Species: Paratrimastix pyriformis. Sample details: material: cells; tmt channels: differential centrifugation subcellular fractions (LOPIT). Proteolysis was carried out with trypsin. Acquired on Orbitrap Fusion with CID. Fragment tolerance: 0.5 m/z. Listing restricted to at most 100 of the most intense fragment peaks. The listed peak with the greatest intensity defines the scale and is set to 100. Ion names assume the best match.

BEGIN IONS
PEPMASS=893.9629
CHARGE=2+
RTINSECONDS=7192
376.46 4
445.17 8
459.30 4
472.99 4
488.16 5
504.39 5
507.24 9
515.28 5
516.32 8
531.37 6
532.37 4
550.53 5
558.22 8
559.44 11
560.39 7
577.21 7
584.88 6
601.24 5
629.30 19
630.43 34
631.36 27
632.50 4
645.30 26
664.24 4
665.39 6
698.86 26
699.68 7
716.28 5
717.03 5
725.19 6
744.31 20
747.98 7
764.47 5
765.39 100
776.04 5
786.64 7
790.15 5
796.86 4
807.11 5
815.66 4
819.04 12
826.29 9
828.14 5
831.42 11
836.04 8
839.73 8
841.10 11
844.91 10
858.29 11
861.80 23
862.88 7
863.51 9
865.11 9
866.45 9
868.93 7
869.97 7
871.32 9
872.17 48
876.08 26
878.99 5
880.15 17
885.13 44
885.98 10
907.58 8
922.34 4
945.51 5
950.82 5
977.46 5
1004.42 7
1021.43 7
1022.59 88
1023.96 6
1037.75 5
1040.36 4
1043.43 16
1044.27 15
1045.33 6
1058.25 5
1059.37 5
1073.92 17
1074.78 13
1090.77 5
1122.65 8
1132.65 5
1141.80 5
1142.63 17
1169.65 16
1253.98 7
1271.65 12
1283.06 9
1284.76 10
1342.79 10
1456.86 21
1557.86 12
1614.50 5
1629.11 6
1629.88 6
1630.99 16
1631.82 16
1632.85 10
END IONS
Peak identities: 765.39 is y7, 1043.43 is y9, 1142.63 is y10, 1271.65 is y11, 1342.79 is y12, 1456.86 is y13, 445.17 is b2, 516.32 is b3, 645.30 is b4, 744.31 is b5, 907.58 is b6, 1022.59 is b7, 1169.65 is b8, 601.24 is y6-NH3, 863.51 is y8-NH3, 1004.42 is b7-H2O, 716.28 is a5, 885.13 is precursor-H2O++
Likeliest peptide: (+229.16)-TNAEVYDFLSTAAR
Confidence: secure
Mods: a TMT 6/10/11-plex tag on the N-terminus
Molecular formula: C76[13C]4H124N19[15N]O26
Matched intensity: 36%
Bond coverage: 8 of 13